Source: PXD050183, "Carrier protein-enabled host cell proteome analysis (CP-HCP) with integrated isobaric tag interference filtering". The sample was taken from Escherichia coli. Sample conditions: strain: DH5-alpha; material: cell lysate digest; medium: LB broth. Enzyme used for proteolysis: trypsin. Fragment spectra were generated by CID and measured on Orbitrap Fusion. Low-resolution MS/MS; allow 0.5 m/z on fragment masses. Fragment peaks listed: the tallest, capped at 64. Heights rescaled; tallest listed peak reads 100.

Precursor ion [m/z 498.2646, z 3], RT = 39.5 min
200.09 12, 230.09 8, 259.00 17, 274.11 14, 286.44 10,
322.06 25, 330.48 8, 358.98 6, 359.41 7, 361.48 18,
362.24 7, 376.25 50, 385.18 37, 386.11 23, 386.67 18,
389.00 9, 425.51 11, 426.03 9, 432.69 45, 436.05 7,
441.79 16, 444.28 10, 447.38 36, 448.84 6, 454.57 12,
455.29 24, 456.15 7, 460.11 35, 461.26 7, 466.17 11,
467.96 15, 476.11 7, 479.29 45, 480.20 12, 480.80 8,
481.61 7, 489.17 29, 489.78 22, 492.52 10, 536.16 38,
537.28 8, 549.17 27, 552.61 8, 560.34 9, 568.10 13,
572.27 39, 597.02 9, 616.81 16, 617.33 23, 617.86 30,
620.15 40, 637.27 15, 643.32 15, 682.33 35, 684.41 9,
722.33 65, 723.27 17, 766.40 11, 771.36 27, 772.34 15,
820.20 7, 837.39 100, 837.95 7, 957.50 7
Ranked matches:
1. [+229.1629]-DVQAQWFDVR, 0.99
PTMs: a TMT 6/10/11-plex tag on the N-terminus
Molecular formula: C65[13C]4H102N17[15N]O19
Calculated monoisotopic mass: 1491.7673 Da
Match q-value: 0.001
Organism: Escherichia coli
Precursor neutral mass: 1491.772 Da
Stretches of unproven order: D1-V2, V9-R10
Peak identities: 722.33 (y5+), 479.29 (b6++), 572.27 (b3+), 536.16 (y4+), 771.36 (b5+), 386.67 (b5++), 723.27 (y5+ iso1), 643.32 (b4+), 772.34 (b5+ iso1), 274.11 (y2+), 492.52 (prec-H2O+++), 444.28 (b2+), 426.03 (y6++ or b2-H2O+), 389.00 (y3+), 537.28 (y4+ iso1), 552.61 (b7++), 957.50 (b6+)